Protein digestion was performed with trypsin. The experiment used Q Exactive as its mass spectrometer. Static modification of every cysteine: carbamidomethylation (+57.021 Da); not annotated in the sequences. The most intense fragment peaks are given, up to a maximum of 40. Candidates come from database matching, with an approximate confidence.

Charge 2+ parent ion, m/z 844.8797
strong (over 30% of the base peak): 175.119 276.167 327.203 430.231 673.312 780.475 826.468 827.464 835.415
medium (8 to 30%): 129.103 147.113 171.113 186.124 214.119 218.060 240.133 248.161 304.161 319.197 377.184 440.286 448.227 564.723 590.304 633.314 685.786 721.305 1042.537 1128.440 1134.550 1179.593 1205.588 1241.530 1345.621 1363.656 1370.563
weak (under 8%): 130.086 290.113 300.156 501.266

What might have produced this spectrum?
GCYEHCLHAIEATK, 0.99

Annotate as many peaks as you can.
129.103 = y1-H2O, 130.086 = y1-NH3, 147.113 = y1, 218.060 = b2, 248.161 = y2, 319.197 = y3, 430.231 = y4-H2O, 564.723 = b9^2+, 590.304 = y10^2+, 685.786 = b11^2+, 721.305 = b12^2+, 1042.537 = y9, 1128.440 = b9, 1179.593 = y10, 1241.530 = b10, 1370.563 = b11

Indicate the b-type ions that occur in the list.
b2, b9, b10, b11 and b12.